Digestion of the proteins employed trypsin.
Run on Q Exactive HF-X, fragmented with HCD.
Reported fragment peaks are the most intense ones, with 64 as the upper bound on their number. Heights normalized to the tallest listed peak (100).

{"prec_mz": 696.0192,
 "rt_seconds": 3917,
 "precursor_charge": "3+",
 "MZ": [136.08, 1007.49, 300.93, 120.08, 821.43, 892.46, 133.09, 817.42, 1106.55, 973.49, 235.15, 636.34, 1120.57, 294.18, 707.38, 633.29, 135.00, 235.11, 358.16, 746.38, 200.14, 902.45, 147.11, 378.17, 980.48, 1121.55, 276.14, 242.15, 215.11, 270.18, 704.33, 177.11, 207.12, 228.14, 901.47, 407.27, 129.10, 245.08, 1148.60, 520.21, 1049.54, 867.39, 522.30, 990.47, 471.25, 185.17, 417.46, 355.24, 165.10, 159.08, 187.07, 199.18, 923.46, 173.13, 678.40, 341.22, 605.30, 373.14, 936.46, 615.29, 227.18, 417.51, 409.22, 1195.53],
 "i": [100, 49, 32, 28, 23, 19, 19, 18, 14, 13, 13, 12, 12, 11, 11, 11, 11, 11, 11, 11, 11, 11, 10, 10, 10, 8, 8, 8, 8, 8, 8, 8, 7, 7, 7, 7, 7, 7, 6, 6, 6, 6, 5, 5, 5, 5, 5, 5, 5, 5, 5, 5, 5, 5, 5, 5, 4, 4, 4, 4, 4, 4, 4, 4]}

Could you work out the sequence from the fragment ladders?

The precursor ion at m/z 696.0192 carries charge 3+, so its neutral mass is 2085.036 Da.

y series, read from the C-terminus, beginning at water plus a proton (19.018):
y1 147.11: +128.09 = K
y2 294.18: +147.07 = F
y3 407.27: +113.09 = L/I
y4 522.30: +115.03 = D
y5 636.34: +114.04 = N
y6 707.38: +71.04 = A
y7 821.43: +114.05 = N
y8 892.46: +71.03 = A
y9 1007.49: +115.03 = D
y10 1106.55: +99.06 = V
Final y -> MH+: 979.49 = a gap, not read here

b ladder, read from the N-terminal end, beginning with a proton (1.007):
b2 276.14: +275.13 = a gap that could be F + Q, or K + M(+15.99)
b4 520.21: +244.07 = a gap that could be D + E, or M(+15.99) + P
b5 633.29: +113.08 = L/I
b6 746.38: +113.09 = L/I
b7 817.42: +71.04 = A
b8 980.48: +163.06 = Y

These steps get as far as <275.13><244.07>LLAYVDANANDLFK, leaving the gaps open. Any L could be I.

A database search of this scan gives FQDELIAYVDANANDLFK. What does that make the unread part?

275.13 Da is FQ, whose residues add up to 275.127.
244.07 Da is DE, whose residues add up to 244.070.
Its calculated mass is 2085.005 Da, and the precursor gives 2085.036.

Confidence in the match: 0.99
Matched peaks:
136.08 → imm. Y
1007.49 → y9
120.08 → imm. F
821.43 → y7
892.46 → y8
817.42 → b7
1106.55 → y10
636.34 → y5
294.18 → y2
707.38 → y6
633.29 → b5
235.11 → int. AY
358.16 → int. DEL
746.38 → b6
147.11 → y1
378.17 → int. YVD
980.48 → b8
276.14 → b2
215.11 → int. VD
207.12 → int. AY-28
407.27 → y3
129.10 → y1-18
245.08 → int. DE
520.21 → b4
522.30 → y4
990.47 → y9-17
159.08 → int. DA-28
187.07 → int. DA
199.18 → int. LI-28
605.30 → a5
373.14 → int. QDE
615.29 → b5-18
227.18 → int. LI